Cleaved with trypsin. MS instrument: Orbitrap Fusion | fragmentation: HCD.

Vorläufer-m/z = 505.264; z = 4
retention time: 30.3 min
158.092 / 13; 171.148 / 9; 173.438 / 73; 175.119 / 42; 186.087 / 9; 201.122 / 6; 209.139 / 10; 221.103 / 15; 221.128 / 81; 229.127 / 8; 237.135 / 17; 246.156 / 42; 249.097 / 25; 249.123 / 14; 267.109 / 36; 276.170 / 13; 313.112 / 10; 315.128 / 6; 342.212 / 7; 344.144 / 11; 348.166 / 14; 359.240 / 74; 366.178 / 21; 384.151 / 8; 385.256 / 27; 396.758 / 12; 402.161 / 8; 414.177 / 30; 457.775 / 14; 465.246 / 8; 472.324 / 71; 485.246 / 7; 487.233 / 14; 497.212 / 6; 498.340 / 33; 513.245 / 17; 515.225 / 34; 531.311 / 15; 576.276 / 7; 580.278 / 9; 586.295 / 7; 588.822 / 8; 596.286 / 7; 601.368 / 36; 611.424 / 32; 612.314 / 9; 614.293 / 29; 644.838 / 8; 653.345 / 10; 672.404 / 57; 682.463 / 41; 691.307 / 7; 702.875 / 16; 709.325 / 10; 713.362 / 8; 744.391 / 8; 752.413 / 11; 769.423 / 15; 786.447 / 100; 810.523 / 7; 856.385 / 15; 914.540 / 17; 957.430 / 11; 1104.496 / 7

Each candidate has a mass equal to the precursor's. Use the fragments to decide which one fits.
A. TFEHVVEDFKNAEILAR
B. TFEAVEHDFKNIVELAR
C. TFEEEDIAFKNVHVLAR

Answer A: TFEHVVEDFKNAEILAR. How many b and y ions does each candidate match? 20 for A, 4 for B and 4 for C.

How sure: 99%
Peak identities: y7+ (786.447), a2+ (221.128), y3+ (359.240), y4+ (472.324), y6+ (672.404), y2+ (246.156), y1+ (175.119), y5+ (601.368), EH internal (267.109), b4+ (515.225), FEH internal (414.177), b5+ (614.293), EH-H2O internal (249.097), EHV internal (366.178), FEHV internal (513.245), y8+ (914.540), HV internal (237.135), y12++ (702.875), y9++ (531.311), y7-NH3+ (769.423), EHV-H2O internal (348.166), b2+ (249.123), a4+ (487.233), y8++ (457.775), y1-NH3+ (158.092), FK internal (276.170), y13++ (752.413), b8+ (957.430), VED internal (344.144), y11++ (653.345), HV-CO internal (209.139), NA internal (186.087), y2-NH3+ (229.127), y10++ (588.822), b6+ (713.362), EHVV internal (465.246), y3-NH3+ (342.212), a5+ (586.295), b9+ (1104.496), b5-H2O+ (596.286), b4-H2O+ (497.212), NAE internal (315.128)